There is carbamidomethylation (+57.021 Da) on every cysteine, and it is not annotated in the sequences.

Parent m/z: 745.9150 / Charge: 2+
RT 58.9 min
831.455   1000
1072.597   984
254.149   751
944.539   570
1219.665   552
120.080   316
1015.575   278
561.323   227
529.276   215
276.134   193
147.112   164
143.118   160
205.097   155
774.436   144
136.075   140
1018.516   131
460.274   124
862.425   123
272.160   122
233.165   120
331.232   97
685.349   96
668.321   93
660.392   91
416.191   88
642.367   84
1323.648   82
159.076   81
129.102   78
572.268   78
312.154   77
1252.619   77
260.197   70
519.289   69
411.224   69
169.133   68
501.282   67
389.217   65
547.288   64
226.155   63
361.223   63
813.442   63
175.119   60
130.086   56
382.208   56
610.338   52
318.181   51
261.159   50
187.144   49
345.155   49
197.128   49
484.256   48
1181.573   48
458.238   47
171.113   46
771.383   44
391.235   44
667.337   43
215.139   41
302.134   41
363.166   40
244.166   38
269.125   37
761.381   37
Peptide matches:
1) GTIFGALGNVTEAIK	0.80
2) GTIFGAIGNVTEAIK	0.20
Leucine and isoleucine cannot be told apart here.
Measured neutral mass: 1489.815 Da
Peaks accounted for for the first candidate: 147.11 -> y1, 260.20 -> y2, 331.23 -> y3, 460.27 -> y4, 561.32 -> y5, 660.39 -> y6, 774.44 -> y7, 831.46 -> y8, 944.54 -> y9, 1015.58 -> y10, 1072.60 -> y11, 1219.67 -> y12, 610.34 -> y12²⁺, 159.08 -> b2, 272.16 -> b3, 547.29 -> b6, 129.10 -> y1-H2O, 130.09 -> y1-NH3, 813.44 -> y8-H2O, 254.15 -> b3-H2O, 458.24 -> b5-H2O, 529.28 -> b6-H2O, 244.17 -> a3, 519.29 -> a6, 143.12 -> internal LG-CO, 171.11 -> internal LG, 187.14 -> internal TI-CO, 197.13 -> internal TI-H2O, 205.10 -> internal FG, 215.14 -> internal TI, 233.17 -> internal IF-CO, 261.16 -> internal IF, 276.13 -> internal FGA, 302.13 -> internal TEA, 318.18 -> internal IFG, 389.22 -> internal IFGA, 120.08 -> F immonium

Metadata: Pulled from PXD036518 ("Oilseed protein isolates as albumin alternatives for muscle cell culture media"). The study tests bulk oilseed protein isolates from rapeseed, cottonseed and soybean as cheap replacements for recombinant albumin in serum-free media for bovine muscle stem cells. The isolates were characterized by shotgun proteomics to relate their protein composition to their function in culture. Recorded for this sample: organism: Brassica napus; material: rapeseed protein isolate; extract: alkaline extraction, acid precipitation, soluble at pH 7.2, ultrafiltration 3 kDa. Proteins were subjected to digestion with trypsin. Instrument = Orbitrap Exploris 480; fragmentation = HCD.